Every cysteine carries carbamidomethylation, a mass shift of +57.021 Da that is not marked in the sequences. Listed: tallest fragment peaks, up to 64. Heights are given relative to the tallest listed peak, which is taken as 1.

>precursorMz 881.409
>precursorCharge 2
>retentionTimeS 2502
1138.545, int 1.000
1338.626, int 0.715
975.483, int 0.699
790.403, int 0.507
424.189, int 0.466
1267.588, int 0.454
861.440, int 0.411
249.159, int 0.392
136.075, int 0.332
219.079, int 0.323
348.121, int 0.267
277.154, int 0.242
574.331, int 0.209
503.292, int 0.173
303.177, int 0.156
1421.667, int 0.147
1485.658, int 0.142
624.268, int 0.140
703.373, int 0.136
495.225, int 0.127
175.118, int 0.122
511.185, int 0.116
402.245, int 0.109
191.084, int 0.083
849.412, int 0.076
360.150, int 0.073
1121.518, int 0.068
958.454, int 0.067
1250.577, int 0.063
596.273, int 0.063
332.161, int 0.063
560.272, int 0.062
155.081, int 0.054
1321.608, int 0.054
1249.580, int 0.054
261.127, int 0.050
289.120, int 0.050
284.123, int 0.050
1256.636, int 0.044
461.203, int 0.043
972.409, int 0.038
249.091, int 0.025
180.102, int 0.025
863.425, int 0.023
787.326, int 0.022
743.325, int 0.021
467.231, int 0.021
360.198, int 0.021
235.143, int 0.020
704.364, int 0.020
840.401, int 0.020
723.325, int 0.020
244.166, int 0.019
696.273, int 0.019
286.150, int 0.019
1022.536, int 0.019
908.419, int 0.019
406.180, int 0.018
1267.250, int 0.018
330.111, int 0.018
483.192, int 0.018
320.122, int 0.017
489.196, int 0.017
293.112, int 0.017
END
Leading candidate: YIM[Oxidation]AEYNASEATVQR [high, 99%]
Cleavages seen: 13 of 14 | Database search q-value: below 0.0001 | Source protein: H15 domain-containing protein (100116183, A0A7M7G1N2) | Organism: Nasonia vitripennis | Neutral mass: 1760.803 Da
Interpreted peaks: 175.118 = y1+, 303.177 = y2+, 402.245 = y3+, 503.292 = y4+, 574.331 = y5+, 703.373 = y6+, 790.403 = y7+, 861.440 = y8+, 975.483 = y9+, 1138.545 = y10+, 1267.588 = y11+, 1338.626 = y12+, 1485.658 = y13+, 277.154 = b2+, 424.189 = b3+, 495.225 = b4+, 624.268 = b5+, 787.326 = b6+, 972.409 = b8+, 286.150 = y2-NH3+, 958.454 = y9-NH3+, 1121.518 = y10-NH3+, 1249.580 = y11-H2O+, 1321.608 = y12-NH3+, 1421.667 = y13-CH4SO+, 406.180 = b3-H2O+, 560.272 = b5-CH4SO+, 249.159 = a2+, 467.231 = a4+, 596.273 = a5+, 849.412 = precursor-CH4SO++, 191.084 = int(M[Oxidation]A-CO), 219.079 = int(M[Oxidation]A), 261.127 = int(IM[Oxidation]), 293.112 = int(EY), 330.111 = int(M[Oxidation]AE-H2O), 332.161 = int(IM[Oxidation]A), 348.121 = int(M[Oxidation]AE), 461.203 = int(IM[Oxidation]AE), 511.185 = int(M[Oxidation]AEY), 136.075 = Imm-Y, 1250.577 = y11-H2O+ isotope

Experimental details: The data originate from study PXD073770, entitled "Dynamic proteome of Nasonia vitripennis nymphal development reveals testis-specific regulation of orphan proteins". Sample organism: Nasonia vitripennis. Proteolytic enzyme: trypsin. MS used: Q Exactive HF.